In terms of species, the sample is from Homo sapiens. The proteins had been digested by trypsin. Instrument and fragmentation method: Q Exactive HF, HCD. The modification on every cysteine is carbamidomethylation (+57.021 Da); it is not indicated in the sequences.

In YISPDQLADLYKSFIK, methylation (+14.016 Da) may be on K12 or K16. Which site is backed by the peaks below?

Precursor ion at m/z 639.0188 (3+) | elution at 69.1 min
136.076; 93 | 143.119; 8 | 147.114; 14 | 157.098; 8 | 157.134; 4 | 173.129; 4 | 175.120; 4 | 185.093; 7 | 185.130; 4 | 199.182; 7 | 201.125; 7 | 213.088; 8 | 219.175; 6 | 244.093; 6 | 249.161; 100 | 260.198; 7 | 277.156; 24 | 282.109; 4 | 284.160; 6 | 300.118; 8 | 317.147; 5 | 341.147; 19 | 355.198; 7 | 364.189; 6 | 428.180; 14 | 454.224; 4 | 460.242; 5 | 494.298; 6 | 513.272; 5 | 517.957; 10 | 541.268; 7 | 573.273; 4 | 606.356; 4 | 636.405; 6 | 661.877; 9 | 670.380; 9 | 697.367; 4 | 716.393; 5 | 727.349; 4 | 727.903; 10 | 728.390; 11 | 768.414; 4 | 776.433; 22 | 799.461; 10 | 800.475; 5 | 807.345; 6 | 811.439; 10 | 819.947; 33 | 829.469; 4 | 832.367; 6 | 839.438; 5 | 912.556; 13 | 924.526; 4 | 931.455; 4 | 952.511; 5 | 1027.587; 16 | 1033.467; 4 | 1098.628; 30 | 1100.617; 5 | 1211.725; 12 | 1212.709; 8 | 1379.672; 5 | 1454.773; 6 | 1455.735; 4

With the modification at K12, the peptide reads YISPDQLADLYK[Methyl]SFIK. On the basis of y1 at 147.114, y2 at 260.198 and y4 at 494.298, the site that fits is K12, not K16.

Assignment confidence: 90%
Fragment annotation:
147.11,y1
260.20,y2
494.30,y4
636.41,y5
799.46,y6
912.56,y7
1027.59,y8
1098.63,y9
1211.73,y10
606.36,y10(2+)
670.38,y11(2+)
1454.77,y12
727.90,y12(2+)
776.43,y13(2+)
517.96,y13(3+)
819.95,y14(2+)
277.16,b2
364.19,b3
661.88,y11-NH3(2+)
811.44,y14-NH3(2+)
249.16,a2
157.10,int. SP-CO
157.13,int. LA-CO
173.13,int. IS-CO
185.09,int. SP
185.13,int. LA
201.13,int. IS
213.09,int. PD
244.09,int. DQ
282.11,int. SPD-H2O
300.12,int. SPD
341.15,int. PDQ
428.18,int. SPDQ
136.08,immonium Y